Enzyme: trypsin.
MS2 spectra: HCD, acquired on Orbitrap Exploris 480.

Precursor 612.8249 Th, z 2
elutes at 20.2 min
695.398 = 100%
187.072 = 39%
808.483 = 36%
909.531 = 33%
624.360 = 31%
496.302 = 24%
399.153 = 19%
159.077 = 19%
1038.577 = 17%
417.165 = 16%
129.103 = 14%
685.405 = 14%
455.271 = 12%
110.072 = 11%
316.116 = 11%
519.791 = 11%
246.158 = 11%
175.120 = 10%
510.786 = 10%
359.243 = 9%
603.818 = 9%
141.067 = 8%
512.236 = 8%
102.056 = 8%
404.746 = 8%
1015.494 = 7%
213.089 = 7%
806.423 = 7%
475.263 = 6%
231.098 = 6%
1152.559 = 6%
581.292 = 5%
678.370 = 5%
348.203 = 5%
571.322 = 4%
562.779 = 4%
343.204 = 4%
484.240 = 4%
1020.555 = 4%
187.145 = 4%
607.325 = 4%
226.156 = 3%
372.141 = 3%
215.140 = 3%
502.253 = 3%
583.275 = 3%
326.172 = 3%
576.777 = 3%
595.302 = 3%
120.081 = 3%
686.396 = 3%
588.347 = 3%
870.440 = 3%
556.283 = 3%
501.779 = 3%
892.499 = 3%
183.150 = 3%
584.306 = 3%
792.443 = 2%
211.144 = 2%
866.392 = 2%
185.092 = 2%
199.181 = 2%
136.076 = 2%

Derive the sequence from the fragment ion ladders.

For precursor m/z 612.8249 and charge 2+: neutral mass 1223.635 Da.

y fragments, read from the C-terminus, starting with one water and one proton (19.018):
y1 175.120: +156.102 = R
y2 246.158: +71.038 = A
y3 359.243: +113.085 = L/I
y4 496.302: +137.059 = H
y5 624.360: +128.058 = Q
y6 695.398: +71.038 = A
y7 808.483: +113.085 = L/I
y8 909.531: +101.048 = T
y9 1038.577: +129.046 = E
From the final y ion to the whole peptide (MH+): 186.07 = tentatively W, or A + D, or E + G, order unknown

The b series is read from the N-terminus and starts from a proton (1.007):
b 187.072: +186.065 = tentatively W, or A + D, or E + G, order unknown
b 316.116: +129.044 = E
b 417.165: +101.049 = T

Together the steps give {186.065}ETLAQHLAR, with each open stretch written as its mass. Mass does not tell L from I, so L stands for either.

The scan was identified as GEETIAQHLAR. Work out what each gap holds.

Gap 186.065 -> GE (186.064)
Peptide mass: 1223.626 Da (calculated).

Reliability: firm, 99%
Assigned peaks:
| m/z | ion |
|---|---|
| 695.398 | y6 |
| 187.072 | b2 |
| 808.483 | y7 |
| 909.531 | y8 |
| 624.360 | y5 |
| 496.302 | y4 |
| 399.153 | b4-H2O |
| 159.077 | a2 |
| 1038.577 | y9 |
| 417.165 | b4 |
| 455.271 | y8^2 |
| 110.072 | H immonium |
| 316.116 | b3 |
| 519.791 | y9^2 |
| 246.158 | y2 |
| 175.120 | y1 |
| 510.786 | y9-H2O^2 |
| 359.243 | y3 |
| 603.818 | prec-H2O^2 |
| 512.236 | b5-H2O |
| 102.056 | E immonium |
| 404.746 | y7^2 |
| 213.089 | int. ET-H2O |
| 231.098 | int. ET |
| 678.370 | y6-NH3 |
| 348.203 | y6^2 |
| 1020.555 | y9-H2O |
| 187.145 | int. TI-CO |
| 215.140 | int. TI |
| 583.275 | b6-H2O |
| 892.499 | y8-NH3 |
| 584.306 | y10^2 |